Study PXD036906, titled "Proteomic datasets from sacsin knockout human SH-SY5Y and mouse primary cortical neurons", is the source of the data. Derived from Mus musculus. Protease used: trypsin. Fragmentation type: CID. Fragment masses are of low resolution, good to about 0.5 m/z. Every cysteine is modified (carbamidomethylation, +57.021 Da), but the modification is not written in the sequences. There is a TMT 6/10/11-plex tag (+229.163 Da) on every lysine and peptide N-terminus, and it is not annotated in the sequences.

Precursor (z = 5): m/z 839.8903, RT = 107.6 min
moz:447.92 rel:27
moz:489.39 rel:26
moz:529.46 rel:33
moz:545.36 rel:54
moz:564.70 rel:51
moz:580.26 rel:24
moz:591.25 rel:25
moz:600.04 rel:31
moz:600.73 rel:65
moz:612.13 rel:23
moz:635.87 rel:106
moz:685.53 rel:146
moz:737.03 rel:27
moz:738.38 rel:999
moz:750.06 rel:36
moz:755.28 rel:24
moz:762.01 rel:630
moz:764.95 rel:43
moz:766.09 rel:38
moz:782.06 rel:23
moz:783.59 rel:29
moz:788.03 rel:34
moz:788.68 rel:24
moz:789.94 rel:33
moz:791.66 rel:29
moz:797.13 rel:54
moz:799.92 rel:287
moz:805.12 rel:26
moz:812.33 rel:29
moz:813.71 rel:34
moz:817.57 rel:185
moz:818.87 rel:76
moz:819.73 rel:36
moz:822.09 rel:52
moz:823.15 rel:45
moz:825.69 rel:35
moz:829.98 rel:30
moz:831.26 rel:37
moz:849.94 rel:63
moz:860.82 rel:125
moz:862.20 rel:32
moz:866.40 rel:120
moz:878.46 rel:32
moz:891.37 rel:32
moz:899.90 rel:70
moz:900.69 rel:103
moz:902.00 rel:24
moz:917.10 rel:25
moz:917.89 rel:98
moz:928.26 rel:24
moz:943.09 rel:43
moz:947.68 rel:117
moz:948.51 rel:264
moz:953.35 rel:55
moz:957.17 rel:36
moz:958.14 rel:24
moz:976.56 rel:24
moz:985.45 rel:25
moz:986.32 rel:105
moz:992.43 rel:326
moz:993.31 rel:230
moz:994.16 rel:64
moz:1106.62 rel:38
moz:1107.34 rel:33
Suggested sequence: GSSAAAAAAAVAAAVETVTIAPPLAISPQQVPQTLPIRK 90%
Modified residues: only the fixed ones; Elemental formula: C182[13C]8H322N48[15N]2O55; Error: +0.1 ppm; Share of listed intensity explained: 40%; Bonds covered: 8 of 38; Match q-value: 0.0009; Protein match: Chromodomain-helicase-DNA-binding protein 5 (Chd5, A2A8L1); Residues: 206-244; Species: Mus musculus; Order not fixed by the main ion series: G1-A14, E16-T17, V18-T19, P22-A25, I26-S27, P28-K39
Matched peaks: 635.87 -> b14++, 685.53 -> b15++, 762.01 -> y19+++, 799.92 -> y20+++, 817.57 -> y12++, 866.40 -> y22+++, 900.69 -> b19++, 917.89 -> y14++, 948.51 -> b20-H2O++ or b20-NH3++, 992.43 -> b21++